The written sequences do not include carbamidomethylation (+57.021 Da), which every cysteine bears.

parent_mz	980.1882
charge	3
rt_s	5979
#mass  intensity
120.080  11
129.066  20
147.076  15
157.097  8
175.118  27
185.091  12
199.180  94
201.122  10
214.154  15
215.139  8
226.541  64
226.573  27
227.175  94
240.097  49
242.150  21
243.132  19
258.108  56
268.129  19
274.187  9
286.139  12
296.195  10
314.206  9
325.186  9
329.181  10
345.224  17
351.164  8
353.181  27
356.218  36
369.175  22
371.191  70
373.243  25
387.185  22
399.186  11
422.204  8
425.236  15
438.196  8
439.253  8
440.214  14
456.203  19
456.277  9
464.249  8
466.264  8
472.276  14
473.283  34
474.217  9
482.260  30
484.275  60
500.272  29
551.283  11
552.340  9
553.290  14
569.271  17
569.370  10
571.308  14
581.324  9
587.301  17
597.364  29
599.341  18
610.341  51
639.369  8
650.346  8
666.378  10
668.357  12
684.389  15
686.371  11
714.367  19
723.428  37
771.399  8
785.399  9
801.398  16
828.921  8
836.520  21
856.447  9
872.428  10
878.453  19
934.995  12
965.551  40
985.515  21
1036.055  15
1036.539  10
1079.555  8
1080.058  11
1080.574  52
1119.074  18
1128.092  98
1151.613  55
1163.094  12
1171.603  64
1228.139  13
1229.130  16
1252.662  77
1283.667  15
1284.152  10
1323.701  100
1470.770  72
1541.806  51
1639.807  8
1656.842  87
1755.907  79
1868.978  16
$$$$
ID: LLEQLSPSTTIVDAFATADEILHQAVR
P(correct): 0.99
Calculated mass: 2937.5448 Da | Bond coverage: 24 of 26 | Residues the ladder does not order: E20-I21
Ions assigned: 1323.701: y(12); 1128.092: y(21)++; 227.175: b(2); 199.180: a(2); 1656.842: y(15); 1755.907: y(16); 1252.662: y(11); 1470.770: y(13); 371.191: LEQ internal; 1171.603: y(22)++; 484.275: b(4); 258.108: EQ internal; 1151.613: y(10); 1080.574: y(9); 1541.806: y(14); 610.341: y(5); 240.097: EQ-H2O internal; 965.551: y(8); 723.428: y(6); 356.218: b(3); 473.283: y(4); 597.364: b(5); 500.272: PSTTI internal; 175.118: y(1); 353.181: LEQ-H2O internal; 387.185: PSTT internal; 985.515: y(18)++; 242.150: QL internal; 243.132: LE internal; 268.129: PST-H2O internal; 878.453: y(16)++; 1119.074: y(21)-H2O++; 599.341: PSTTIV internal; 345.224: y(3); 1868.978: y(17); 214.154: QL-CO internal; 684.389: b(6); 1283.667: y(24)-NH3++; 1036.055: y(19)++; 1228.139: y(23)++; 286.139: PST internal; 185.091: SP internal; 1163.094: y(22)-NH3++; 934.995: y(17)++; 1080.058: y(20)++ iso1; 120.080: immonium F; 329.181: QLS internal; 201.122: LS internal; 296.195: TIV-H2O internal; 666.378: b(6)-H2O; 274.187: y(2); 314.206: TIV internal; 456.277: a(4); 215.139: TI internal; 828.921: y(15)++; 466.264: b(4)-H2O; 1639.807: y(15)-NH3; 771.399: y(14)++; 157.097: SP-CO internal; 1079.555: y(20)++

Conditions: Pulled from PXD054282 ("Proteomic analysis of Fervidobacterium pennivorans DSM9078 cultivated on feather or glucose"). The sample was taken from Fervidobacterium pennivorans DSM 9078. Recorded for this sample: strain: DSM 9078; genome: CP003260. Peptides were produced with trypsin as the protease. Spectra from Orbitrap Exploris 480.